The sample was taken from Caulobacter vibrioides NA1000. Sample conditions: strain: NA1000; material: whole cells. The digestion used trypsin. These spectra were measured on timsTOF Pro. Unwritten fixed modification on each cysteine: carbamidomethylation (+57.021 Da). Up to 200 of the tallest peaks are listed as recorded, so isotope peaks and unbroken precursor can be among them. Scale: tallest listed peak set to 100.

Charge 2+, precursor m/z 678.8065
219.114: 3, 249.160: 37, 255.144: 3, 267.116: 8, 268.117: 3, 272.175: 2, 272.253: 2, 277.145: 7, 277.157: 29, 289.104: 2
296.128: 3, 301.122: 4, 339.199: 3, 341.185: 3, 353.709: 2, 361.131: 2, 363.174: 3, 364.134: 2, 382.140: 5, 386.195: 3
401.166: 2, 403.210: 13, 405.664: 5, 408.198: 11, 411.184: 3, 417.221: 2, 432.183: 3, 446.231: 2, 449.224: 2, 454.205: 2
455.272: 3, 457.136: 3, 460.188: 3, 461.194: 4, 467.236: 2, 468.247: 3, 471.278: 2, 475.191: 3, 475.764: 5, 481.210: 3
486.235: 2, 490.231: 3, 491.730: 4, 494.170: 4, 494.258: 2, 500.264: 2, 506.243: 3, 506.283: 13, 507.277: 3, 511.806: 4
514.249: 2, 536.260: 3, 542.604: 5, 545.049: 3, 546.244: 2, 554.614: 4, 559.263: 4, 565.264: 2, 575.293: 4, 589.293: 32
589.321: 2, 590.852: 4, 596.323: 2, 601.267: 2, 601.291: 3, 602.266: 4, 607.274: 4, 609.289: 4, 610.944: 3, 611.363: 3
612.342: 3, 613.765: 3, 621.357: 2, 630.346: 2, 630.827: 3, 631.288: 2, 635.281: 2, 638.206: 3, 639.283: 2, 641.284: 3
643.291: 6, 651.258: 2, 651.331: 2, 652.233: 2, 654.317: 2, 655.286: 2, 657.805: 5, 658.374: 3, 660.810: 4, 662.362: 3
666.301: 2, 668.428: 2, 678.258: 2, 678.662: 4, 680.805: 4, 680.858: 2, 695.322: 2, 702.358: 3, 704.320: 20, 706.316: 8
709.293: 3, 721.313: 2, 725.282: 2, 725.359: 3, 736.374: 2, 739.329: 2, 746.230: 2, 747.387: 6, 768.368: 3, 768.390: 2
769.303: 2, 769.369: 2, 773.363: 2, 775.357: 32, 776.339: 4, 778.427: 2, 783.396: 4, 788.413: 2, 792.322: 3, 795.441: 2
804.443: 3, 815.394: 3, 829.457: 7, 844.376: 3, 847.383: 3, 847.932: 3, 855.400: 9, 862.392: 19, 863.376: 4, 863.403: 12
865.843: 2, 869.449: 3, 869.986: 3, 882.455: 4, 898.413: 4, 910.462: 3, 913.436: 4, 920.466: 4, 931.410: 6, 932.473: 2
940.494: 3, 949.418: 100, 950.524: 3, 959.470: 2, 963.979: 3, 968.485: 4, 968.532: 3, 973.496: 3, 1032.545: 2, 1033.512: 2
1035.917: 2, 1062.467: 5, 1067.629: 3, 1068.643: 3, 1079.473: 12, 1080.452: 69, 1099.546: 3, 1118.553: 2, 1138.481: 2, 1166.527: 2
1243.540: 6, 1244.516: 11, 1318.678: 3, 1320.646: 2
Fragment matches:
- 272.175: y2+ +PR
- 403.210: y3+ +M
- 589.293: y4+ +W
- 704.320: y5+ +D
- 775.357: y6+ +A
- 862.392: y7+ +S
- 949.418: y8+ +S
- 1080.452: y9+ +M
- 1243.540: y10+ +Y
- 277.157: b2+ +LY
- 408.198: b3+ +M
- 255.144: y2-NH3+
- 844.376: y7-H2O+
- 931.410: y8-H2O+
- 1062.467: y9-H2O+
- 613.765: y10-NH3++
- 635.281: b6-H2O+
- 249.160: a2+
- 863.403: y7+ M+1
Best hit: LYMSSADWMPR (near certain)
PTMs: none
Matched intensity: 46%
Bond coverage: 9 of 10
Protein's organism: Caulobacter vibrioides
Stretches of unproven order: P10-R11